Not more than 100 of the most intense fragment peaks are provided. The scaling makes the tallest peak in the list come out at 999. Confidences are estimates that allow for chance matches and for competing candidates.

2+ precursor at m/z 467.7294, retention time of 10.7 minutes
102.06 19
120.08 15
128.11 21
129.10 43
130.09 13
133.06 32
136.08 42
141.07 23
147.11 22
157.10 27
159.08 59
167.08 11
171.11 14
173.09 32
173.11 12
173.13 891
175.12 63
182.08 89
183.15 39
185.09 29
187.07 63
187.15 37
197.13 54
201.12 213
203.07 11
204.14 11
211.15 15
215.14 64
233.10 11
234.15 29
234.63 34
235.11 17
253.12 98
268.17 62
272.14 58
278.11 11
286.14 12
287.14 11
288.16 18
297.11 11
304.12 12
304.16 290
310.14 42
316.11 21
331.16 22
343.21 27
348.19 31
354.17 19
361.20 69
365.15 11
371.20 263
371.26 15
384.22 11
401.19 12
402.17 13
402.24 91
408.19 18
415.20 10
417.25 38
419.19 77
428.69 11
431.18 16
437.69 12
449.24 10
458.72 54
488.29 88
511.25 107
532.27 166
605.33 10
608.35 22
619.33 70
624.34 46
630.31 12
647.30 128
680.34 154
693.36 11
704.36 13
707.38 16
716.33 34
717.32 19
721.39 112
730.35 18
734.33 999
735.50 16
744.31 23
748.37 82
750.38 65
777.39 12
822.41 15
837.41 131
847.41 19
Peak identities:
ion	m/z
y1	175.12
y2	304.16
y3	419.19
y4	532.27
y5	647.30
y6	734.33
b2	201.12
b3	288.16
y2-NH3	287.14
y6-H2O	716.33
y7-H2O^2+	415.20
a2	173.13
parent-H2O^2+	458.72
internal SD	203.07
internal SDID	431.18
imm(E)	102.06
Candidate: SLSDIDER
Conf.: confident, 99%
Lower-ranked matches: n/a
Monoisotopic mass: 933.4403 Da; Error: +4.2 ppm; Explained intensity: 51%; Measured neutral mass: 933.444 Da; Order not shown by the fragments: S1-L2

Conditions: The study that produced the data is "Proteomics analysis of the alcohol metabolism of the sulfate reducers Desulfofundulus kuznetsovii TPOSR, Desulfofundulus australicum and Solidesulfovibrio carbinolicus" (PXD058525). Enzyme: trypsin. Mass spectrometer: Orbitrap Exploris 480. Fragmentation method: HCD.